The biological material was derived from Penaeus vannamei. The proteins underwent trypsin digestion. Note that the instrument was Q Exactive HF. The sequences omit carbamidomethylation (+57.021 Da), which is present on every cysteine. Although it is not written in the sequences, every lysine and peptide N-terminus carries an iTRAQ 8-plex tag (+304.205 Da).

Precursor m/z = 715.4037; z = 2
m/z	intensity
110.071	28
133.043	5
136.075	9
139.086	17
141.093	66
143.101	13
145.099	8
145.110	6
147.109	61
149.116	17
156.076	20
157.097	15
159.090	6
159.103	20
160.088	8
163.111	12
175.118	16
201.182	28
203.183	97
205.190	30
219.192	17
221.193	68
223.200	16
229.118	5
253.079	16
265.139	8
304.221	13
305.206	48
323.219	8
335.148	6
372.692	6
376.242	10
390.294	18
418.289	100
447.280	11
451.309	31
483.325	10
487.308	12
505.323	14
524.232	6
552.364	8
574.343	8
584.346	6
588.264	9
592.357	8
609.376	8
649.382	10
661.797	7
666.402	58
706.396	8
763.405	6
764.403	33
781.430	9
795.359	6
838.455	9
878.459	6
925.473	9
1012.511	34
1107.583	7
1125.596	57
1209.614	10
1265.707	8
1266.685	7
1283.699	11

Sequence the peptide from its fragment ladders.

Precursor (2+) at m/z 715.4037: neutral mass 1428.793 Da.

For the y series, read from the C-terminus and start from water plus a proton (19.018):
y1 451.309: +432.291 = K(+304.21)
y2 552.364: +101.055 = T
y3 609.376: +57.012 = G
y4 666.402: +57.026 = G
y5 781.430: +115.028 = perhaps D
y6 838.455: +57.025 = G
y7 925.473: +87.018 = S
y8 1012.511: +87.038 = S
Beyond the last y ion, up to the whole peptide (MH+): 417.29 = L/I with the terminal +304.21

b-ion ladder, read starting at the N-terminus, from a single proton (1.007):
b1 418.289: +417.282 = L/I with the terminal +304.21
b2 505.323: +87.034 = S
b3 592.357: +87.034 = S
b4 649.382: +57.025 = G
b5 764.403: +115.021 = perhaps D
b? 878.459: +114.056 = perhaps N, or G + G
Whole peptide (MH+, less water) minus the last b ion: 533.33 = maybe K(+304.21) + T; order not shown

Partial sequence: LSSG[gap 115.021]GGTK. L is written for L/I.

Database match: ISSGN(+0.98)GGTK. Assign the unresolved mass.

Gap 115.021 -> N(+0.98) (115.027)
Total: 1428.803 Da calculated, 1428.793 Da from the precursor.

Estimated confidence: 0.99
Assignments: {"y1 +K": 451.31, "y2 +T": 552.36, "y3 +G": 609.38, "y4 +G": 666.40, "y5 +N(+0.98)": 781.43, "y6 +G": 838.46, "y7 +S": 925.47, "y8 +S": 1012.51, "b1 +I": 418.29, "b2 +S": 505.32, "b3 +S": 592.36, "b4 +G": 649.38, "b5 +N(+0.98)": 764.40, "b7 +GG": 878.46, "y5-H2O": 763.41, "b2-H2O": 487.31, "b3-H2O": 574.34, "a1": 390.29, "prec-H2O^2+": 706.40}